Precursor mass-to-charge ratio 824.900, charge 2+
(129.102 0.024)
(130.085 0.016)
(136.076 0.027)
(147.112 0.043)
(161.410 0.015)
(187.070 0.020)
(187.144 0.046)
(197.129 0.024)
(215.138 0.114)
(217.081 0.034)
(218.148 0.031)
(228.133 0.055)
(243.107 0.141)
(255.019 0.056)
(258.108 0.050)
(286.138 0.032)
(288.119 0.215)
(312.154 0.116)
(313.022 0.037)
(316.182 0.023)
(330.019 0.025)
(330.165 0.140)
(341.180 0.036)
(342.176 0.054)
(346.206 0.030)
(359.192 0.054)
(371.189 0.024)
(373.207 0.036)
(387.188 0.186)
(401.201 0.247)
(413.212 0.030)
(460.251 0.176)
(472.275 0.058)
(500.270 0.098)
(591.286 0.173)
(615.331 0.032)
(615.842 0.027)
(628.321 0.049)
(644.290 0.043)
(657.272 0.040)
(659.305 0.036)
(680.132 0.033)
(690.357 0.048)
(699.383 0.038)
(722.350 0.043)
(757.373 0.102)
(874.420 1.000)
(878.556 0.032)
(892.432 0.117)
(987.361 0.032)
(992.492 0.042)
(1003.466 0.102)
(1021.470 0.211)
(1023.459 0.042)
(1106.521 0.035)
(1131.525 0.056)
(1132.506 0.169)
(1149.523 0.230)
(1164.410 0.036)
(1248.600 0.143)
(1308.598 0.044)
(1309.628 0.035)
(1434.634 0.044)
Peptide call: ITDAVQEW(ox)VMNQAK, probability 60% / ITDAVQEWVM(ox)NQAK, probability 40%
The doubt is over which residue is modified.
Protein match: CTP synthase 2 (CTPS2, Q9NRF8)
Annotation under the best match: 129.102 y1-H2O, 130.085 y1-NH3, 147.112 y1, 187.070 DA internal, 187.144 a2, 197.129 b2-H2O, 215.138 b2, 217.081 TD internal, 218.148 y2, 228.133 VQ internal, 243.107 NQ internal, 258.108 QE internal, 286.138 DAV internal, 288.119 TDA internal, 312.154 b3-H2O, 330.165 b3, 346.206 y3, 373.207 a4, 387.188 TDAV internal, 401.201 b4, 460.251 y4, 472.275 a5, 500.270 b5, 591.286 y5, 628.321 b6, 690.357 y6, 757.373 b7, 892.432 y7, 1003.466 y8-H2O, 1021.470 y8, 1131.525 y9-H2O, 1132.506 y9-NH3, 1149.523 y9, 1248.600 y10

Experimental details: Species sampled: Homo sapiens. The spectra were recorded with HCD fragmentation.